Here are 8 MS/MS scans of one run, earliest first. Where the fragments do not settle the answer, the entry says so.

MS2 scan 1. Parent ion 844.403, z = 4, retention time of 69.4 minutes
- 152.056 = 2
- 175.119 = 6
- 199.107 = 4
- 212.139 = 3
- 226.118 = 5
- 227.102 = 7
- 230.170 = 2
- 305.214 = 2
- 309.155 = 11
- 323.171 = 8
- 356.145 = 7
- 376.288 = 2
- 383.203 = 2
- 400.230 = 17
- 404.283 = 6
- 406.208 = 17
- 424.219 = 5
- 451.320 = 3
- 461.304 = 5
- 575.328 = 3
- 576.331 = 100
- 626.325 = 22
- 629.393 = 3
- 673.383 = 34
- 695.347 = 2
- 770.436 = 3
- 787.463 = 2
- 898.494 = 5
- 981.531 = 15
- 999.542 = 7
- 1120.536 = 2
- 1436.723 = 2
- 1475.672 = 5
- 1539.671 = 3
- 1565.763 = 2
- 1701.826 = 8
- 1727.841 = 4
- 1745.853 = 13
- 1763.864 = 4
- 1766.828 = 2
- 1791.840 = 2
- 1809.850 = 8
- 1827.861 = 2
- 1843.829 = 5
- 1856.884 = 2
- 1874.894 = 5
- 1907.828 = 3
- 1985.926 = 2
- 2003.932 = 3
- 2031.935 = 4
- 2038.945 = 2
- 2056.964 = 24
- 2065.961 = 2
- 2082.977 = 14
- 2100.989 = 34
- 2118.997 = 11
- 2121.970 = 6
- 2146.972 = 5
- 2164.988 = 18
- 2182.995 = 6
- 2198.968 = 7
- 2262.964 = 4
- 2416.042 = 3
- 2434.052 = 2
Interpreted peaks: y1 (175.119), y3 (400.230), y5 (626.325), y16 (1907.828), y19 (2262.964), b1 (404.283), b2 (461.304), b3 (576.331), b4 (673.383), b5 (770.436), b6 (898.494), b7 (999.542), y3-NH3 (383.203), y6-H3PO4 (695.347), y13-H3PO4 (1436.723), y14-H3PO4 (1565.763), y16-H3PO4 (1809.850), y16-CH4SO (1843.829), y19-H3PO4 (2164.988), y19-CH4SO (2198.968), b7-H2O (981.531), a1 (376.288), internal PE-CO (199.107), internal PQ (226.118), internal PE (227.102), internal PPQ (323.171), internal PEE (356.145), internal PPQT (424.219), cleaved tag (305.214)
Top candidate: (tmtpro)-VGDPPQTLPEEPM(ox)EVQGAERTS(ph)PEPQR [95%]
Molecular formula: C133[13C]7H226N37[15N]2O53PS | Bond coverage: 12 of 26 | Neutral mass: 3373.583 Da

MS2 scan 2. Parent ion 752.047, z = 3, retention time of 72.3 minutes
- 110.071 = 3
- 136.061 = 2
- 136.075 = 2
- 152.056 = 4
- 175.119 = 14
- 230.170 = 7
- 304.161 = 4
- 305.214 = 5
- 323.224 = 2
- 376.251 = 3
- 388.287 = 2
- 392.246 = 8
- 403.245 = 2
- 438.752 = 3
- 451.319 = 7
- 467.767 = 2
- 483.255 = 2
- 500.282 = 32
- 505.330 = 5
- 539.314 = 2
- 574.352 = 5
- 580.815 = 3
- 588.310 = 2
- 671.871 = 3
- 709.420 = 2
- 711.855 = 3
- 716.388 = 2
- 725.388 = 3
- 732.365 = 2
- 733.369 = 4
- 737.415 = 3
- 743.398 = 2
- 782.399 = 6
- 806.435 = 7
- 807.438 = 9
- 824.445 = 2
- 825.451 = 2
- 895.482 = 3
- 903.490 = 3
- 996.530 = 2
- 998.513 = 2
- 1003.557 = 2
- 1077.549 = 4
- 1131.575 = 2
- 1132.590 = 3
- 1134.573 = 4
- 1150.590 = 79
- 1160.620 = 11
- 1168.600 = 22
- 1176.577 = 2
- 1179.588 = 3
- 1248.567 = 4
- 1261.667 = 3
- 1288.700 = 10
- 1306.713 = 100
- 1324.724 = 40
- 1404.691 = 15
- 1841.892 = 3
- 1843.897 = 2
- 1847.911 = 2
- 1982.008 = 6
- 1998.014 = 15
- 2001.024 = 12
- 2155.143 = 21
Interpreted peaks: y1 (175.119), y2 (304.161), b1 (392.246), b2 (539.314), b4 (782.399), b5 (895.482), b6 (996.530), y4-H3PO4++ (403.245), y5-H3PO4++ (467.767), y7-H3PO4 (1160.620), y7-H3PO4++ (580.815), y8-H3PO4 (1261.667), cleaved tag (305.214)
Top candidate: (tmtpro)-SFDQLTPEES(ph)K(tmtpro)ER [90%]
Molecular formula: C82[13C]14H155N20[15N]4O35P | Bond coverage: 7 of 12 | Neutral mass: 2253.119 Da

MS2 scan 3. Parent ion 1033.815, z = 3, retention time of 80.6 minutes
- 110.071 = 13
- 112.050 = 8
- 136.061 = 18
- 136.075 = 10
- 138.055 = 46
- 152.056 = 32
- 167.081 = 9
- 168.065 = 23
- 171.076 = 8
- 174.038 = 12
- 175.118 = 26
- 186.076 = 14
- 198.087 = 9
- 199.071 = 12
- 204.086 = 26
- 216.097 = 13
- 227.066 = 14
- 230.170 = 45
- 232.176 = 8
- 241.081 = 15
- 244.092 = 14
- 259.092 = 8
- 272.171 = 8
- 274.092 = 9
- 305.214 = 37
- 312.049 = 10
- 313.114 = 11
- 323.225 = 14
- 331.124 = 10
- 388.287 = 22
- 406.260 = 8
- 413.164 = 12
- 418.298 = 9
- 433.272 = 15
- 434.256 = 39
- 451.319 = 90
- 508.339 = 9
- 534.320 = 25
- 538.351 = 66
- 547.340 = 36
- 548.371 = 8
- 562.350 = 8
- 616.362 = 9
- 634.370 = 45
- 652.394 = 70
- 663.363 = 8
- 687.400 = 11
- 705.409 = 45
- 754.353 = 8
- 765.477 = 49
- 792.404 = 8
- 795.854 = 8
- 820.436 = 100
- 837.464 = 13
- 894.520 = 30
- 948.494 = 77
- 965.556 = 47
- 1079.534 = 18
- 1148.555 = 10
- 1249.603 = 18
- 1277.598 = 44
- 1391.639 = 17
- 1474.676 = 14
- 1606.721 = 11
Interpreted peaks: y1 (451.319), y2 (538.351), y3 (652.394), y4 (765.477), y5 (894.520), y6 (965.556), b1 (434.256), b2 (547.340), b3 (634.370), b4 (705.409), b5 (820.436), b6 (948.494), b7 (1079.534), b3-H2O (616.362), b4-H2O (687.400), b8-H3PO4 (1148.555), b9-H3PO4 (1277.598), b10-H3PO4 (1391.639), a1 (406.260), internal NT-H2O (198.087), internal NT (216.097), internal DQ (244.092), internal NTD-H2O (313.114), internal NTD (331.124), cleaved tag (305.214)
Top candidate: (tmtpro)-ELSADQMS(ph)ENTDQSDVAELNSK(tmtpro) [75%]; else (tmtpro)-ELSADQMSENTDQS(ph)DVAELNSK(tmtpro) [15%]; else (tmtpro)-ELSADQMSENT(ph)DQSDVAELNSK(tmtpro) [5%]
Neutral mass: 3098.423 Da

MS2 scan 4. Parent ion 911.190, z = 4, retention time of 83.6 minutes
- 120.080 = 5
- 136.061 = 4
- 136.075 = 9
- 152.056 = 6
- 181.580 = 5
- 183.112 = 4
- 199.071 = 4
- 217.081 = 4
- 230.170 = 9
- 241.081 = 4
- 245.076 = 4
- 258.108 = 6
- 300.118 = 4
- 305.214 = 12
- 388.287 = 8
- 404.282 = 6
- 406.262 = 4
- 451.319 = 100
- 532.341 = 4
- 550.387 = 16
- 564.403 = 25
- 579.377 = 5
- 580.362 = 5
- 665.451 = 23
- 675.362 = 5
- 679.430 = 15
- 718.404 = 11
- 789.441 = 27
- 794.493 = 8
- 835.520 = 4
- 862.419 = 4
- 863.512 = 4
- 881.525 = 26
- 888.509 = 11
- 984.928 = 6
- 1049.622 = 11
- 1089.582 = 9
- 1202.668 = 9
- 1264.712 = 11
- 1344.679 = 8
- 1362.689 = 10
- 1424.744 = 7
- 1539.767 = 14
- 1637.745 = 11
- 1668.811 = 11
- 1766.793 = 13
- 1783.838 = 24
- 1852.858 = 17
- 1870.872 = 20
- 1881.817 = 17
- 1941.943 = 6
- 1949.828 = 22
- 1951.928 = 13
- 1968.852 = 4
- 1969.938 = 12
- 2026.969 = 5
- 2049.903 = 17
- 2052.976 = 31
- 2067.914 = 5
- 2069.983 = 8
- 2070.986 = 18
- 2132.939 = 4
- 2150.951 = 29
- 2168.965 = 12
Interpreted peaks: y1 (451.319), y2 (564.403), y3 (665.451), y4 (794.493), y5 (881.525), b6 (1362.689), b8 (1637.745), b9 (1766.793), b10 (1881.817), b11 (1968.852), b11++ (984.928), b12 (2067.914), b13 (2168.965), y5-H2O (863.512), b4-H3PO4 (1049.622), b6-H3PO4 (1264.712), b6-H2O (1344.679), b7-H3PO4 (1424.744), b8-H3PO4 (1539.767), b9-H3PO4 (1668.811), b10-H3PO4 (1783.838), b11-H3PO4 (1870.872), b12-H3PO4 (1969.938), b12-H2O (2049.903), b13-H3PO4 (2070.986), b13-H2O (2150.951), internal ES-H2O (199.071), internal ES (217.081), internal DE (245.076), cleaved tag (305.214)
Top candidate: (tmtpro)-NK(tmtpro)S(ph)ESQC(cam)DEDSVTMSSSSLSETLK(tmtpro) [70%]; else (tmtpro)-NK(tmtpro)SES(ph)QC(cam)DEDSVTMSSSSLSETLK(tmtpro) [25%]
Neutral mass: 3640.731 Da

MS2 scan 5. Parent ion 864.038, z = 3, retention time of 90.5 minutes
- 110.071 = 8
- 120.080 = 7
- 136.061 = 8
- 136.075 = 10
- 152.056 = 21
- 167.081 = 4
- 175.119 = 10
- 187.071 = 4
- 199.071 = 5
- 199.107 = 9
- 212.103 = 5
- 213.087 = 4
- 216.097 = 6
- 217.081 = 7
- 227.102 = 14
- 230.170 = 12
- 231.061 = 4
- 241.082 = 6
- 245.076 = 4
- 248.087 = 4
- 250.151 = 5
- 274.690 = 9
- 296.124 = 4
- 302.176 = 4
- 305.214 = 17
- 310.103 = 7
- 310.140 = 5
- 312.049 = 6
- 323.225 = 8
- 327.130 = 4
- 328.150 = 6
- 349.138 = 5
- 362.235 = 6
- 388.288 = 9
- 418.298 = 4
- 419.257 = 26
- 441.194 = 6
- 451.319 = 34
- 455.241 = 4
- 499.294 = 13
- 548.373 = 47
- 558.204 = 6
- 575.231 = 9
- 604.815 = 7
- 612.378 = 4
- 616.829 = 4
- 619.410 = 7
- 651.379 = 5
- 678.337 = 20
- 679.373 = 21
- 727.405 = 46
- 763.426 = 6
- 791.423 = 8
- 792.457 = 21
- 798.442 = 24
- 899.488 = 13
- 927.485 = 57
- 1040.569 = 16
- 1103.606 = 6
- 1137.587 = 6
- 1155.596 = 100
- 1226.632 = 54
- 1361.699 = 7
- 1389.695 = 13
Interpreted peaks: y2 (248.087), y3 (349.138), y5 (575.231), b1 (362.235), b2 (499.294), b2++ (250.151), b3 (612.378), b4 (727.405), b5 (798.442), b6 (927.485), b7 (1040.569), b8 (1155.596), b9 (1226.632), b10 (1389.695), y2-NH3 (231.061), y5-NH3 (558.204), b6-H2O++ (455.241), b8-H2O (1137.587), b9-H2O++ (604.815), a6 (899.488), a10 (1361.699), internal DA (187.071), internal PE-CO (199.107), internal DP (213.087), internal TN (216.097), internal PE (227.102), internal PET-H2O (310.140), internal PET (328.150), Imm-H (110.071), Imm-Y (136.075), cleaved tag (305.214)
Top candidate: (tmtpro)-GHLDAELDAYMAQT(ph)DPETND [98%]
Molecular formula: C99[13C]7H162N25[15N]2O44PS | Bond coverage: 13 of 19 | Neutral mass: 2589.092 Da

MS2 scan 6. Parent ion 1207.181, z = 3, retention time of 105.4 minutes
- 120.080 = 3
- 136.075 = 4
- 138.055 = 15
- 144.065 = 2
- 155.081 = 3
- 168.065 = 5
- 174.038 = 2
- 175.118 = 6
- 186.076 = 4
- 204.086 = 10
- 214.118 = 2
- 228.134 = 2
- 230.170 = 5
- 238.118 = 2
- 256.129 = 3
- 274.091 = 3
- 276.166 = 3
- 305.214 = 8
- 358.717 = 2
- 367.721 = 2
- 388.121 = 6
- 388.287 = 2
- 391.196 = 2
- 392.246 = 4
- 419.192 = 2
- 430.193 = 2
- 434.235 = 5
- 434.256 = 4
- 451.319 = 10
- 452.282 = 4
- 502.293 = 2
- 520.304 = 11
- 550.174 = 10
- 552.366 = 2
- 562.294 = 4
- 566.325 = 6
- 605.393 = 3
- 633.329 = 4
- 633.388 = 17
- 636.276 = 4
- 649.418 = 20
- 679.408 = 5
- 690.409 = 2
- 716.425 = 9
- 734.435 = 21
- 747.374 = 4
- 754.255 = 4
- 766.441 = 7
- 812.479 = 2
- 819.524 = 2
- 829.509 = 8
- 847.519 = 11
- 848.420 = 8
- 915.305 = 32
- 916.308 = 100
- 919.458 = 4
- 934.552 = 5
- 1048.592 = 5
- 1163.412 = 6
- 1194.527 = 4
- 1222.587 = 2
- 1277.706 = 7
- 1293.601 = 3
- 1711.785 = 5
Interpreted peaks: nothing assigned
Top candidate: unidentified
Neutral mass: 3618.521 Da

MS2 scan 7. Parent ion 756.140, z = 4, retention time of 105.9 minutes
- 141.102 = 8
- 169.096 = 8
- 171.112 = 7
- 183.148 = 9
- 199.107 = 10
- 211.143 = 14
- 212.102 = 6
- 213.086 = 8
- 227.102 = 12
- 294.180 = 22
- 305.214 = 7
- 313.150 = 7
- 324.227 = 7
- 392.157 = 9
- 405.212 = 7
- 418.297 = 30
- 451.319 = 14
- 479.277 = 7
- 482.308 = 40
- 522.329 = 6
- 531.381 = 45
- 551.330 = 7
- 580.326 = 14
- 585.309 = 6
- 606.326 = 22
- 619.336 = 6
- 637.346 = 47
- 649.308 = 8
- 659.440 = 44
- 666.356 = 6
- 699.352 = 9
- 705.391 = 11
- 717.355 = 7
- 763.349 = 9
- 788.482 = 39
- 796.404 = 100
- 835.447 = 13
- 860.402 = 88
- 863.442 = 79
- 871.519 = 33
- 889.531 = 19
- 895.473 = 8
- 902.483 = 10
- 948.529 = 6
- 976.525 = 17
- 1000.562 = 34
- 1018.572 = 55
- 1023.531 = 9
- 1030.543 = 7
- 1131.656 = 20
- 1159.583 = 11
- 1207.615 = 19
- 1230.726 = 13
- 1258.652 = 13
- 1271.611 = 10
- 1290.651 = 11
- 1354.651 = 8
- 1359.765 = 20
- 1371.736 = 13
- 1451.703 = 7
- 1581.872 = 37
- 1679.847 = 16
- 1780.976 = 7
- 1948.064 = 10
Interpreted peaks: y5 (649.308), y6 (763.349), y7 (860.402), y12 (1271.611), b1 (418.297), b2 (531.381), b3 (659.440), b4 (788.482), b5 (889.531), b6 (1018.572), b7 (1131.656), b8 (1230.726), b9 (1359.765), y5-CH4SO (585.309), y6-CH4SO (699.352), y7-CH4SO (796.404), y8-CH4SO (895.473), y10-CH4SO (1023.531), y12-CH4SO (1207.615), y13-H3PO4 (1354.651), b5-H2O (871.519), b6-H2O (1000.562), internal PSGA (313.150), internal PLT(ph) (392.157), cleaved tag (305.214)
Top candidate: (tmtpro)-LLQETELVEPLT(ph)PSGAVPNQAQM(ox)R [95%]
Molecular formula: C121[13C]7H215N32[15N]2O45PS | Bond coverage: 13 of 23 | Neutral mass: 3020.531 Da

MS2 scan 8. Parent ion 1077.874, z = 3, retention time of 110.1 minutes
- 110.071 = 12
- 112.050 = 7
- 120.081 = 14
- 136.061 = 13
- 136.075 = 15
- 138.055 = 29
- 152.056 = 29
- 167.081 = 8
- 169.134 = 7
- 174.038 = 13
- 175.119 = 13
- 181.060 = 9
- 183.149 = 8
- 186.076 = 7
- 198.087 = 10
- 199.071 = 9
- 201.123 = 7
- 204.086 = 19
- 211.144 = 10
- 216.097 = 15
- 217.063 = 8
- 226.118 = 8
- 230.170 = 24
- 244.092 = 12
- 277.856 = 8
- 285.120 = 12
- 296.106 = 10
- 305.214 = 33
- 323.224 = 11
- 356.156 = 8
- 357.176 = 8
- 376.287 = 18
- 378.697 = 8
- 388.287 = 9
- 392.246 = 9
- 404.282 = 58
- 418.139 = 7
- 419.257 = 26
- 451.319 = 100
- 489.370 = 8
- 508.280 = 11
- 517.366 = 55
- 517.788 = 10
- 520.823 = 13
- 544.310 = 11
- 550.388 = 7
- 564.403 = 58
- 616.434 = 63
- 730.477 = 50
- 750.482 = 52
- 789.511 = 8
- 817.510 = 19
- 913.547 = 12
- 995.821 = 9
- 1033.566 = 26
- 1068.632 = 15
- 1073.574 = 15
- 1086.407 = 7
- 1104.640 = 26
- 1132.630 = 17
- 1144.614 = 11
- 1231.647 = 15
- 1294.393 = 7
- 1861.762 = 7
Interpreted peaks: y1 (451.319), y2 (564.403), y3 (750.482), y4 (913.547), y5 (1073.574), y6 (1144.614), y7 (1231.647), b1 (404.282), b2 (517.366), b3 (616.434), b4 (730.477), b5 (817.510), b7-H3PO4 (1033.566), b8-H3PO4 (1132.630), a1 (376.287), a2 (489.370), a5 (789.511), internal SQ-H2O (198.087), internal SQ (216.097), internal QD (244.092), internal QDL (357.176), Imm-Y (136.075), cleaved tag (305.214)
Top candidate: (tmtpro)-VIVNSM(ox)S(ph)VQDLQASQSAC(cam)YWLK(tmtpro) [80%]; else (tmtpro)-VIVNSM(ox)SVQDLQAS(ph)QSAC(cam)YWLK(tmtpro) [20%]
Neutral mass: 3230.600 Da

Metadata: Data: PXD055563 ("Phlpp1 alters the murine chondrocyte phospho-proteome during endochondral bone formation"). Sample source (organism): Mus musculus. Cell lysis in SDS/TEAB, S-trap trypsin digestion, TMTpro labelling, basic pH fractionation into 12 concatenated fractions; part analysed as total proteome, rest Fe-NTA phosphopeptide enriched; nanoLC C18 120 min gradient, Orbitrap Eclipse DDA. Sample details: material: chondrocytes; extract: phosphopeptide enriched (Fe-NTA); fraction: 07. Enzymatic digestion was performed using trypsin.